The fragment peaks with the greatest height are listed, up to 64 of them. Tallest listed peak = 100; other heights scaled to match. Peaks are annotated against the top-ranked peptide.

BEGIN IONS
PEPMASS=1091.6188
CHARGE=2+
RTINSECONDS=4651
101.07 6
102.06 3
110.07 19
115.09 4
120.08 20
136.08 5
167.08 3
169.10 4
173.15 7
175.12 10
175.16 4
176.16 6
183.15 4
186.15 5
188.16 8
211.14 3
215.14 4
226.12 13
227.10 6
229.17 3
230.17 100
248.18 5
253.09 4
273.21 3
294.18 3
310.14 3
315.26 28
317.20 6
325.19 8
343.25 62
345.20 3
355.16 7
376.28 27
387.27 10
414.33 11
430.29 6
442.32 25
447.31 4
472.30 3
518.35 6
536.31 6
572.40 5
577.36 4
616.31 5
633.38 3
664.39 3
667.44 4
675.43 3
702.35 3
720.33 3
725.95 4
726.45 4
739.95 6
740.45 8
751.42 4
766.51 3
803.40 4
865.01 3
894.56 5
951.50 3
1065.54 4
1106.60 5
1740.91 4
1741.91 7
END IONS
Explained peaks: {"y1": 175.12, "y3": 387.27, "y9": 1106.60, "y14": 1740.91, "b1": 343.25, "b2": 442.32, "b4": 667.44, "b5": 766.51, "a1": 315.26, "a2": 414.33, "VPQ internal": 325.19, "PEQ internal": 355.16, "PEQIHD internal": 720.33, "imm. Q": 101.07, "imm. E": 102.06, "imm. H": 110.07, "imm. F": 120.08, "imm. Y": 136.08, "tag ion": 230.17, "y14 isotope": 1741.91}
Match: (+229.16)-LVPQVYFPEQIHDVIR 90%
Theoretical neutral mass: 2181.2149 Da | Cleavages seen: 7 of 15 | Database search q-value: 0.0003 | Observed mass: 2181.223 Da

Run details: The analysed material came from Mus musculus. Conditions of this sample: material: skeletal muscle. Enzymatic digestion was performed using trypsin. Mass spectrometer: Q Exactive HF.